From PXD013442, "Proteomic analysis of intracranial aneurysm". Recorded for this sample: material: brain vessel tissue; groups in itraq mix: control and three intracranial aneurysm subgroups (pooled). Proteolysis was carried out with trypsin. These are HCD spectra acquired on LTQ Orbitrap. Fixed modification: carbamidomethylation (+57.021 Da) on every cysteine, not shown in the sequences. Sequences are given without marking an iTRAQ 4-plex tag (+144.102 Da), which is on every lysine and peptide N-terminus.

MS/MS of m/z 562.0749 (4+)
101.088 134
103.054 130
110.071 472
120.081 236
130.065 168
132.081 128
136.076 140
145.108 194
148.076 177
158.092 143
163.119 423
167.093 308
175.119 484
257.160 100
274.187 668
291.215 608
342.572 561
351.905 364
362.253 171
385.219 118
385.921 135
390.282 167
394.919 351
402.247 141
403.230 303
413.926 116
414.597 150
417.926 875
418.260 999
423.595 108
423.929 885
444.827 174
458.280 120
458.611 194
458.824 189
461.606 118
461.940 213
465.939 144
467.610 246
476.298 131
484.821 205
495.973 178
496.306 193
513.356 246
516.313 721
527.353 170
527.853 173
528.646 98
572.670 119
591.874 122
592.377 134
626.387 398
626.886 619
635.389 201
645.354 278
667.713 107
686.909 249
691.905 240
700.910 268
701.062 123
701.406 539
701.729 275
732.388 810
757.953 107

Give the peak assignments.
Imm-H at 110.071 | y1-NH3 at 158.092 | y1 at 175.119 | y2-NH3 at 257.160 | y2 at 274.187 | b5 3+ at 351.905 | y3-H2O at 385.219 | b6 3+ at 394.919 | y3 at 403.230 | b7 3+ at 423.929 | b4 2+ at 458.824 | b8 3+ at 467.610 | y4 at 516.313 | b5 2+ at 527.353 | b5 2+ M+1 at 527.853 | b6 2+ at 591.874 | b6 2+ M+1 at 592.377 | b7-H2O 2+ at 626.387 | b7-NH3 2+ at 626.886 | b7 2+ at 635.389 | y5 at 645.354 | b8-H2O 2+ at 691.905 | b8 2+ at 700.910 | y6 at 732.388

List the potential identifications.
LKNKHESMISELEVR (0.99)

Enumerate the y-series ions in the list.
y1, y2, y3, y4, y5 and y6.

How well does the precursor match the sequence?
The computed m/z is 562.0729; the error is therefore +3.5 ppm.

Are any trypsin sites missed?
The count is 2, after K2 and K4.

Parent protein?
Myosin-11 (MYH11, P35749), residues 1028 to 1042.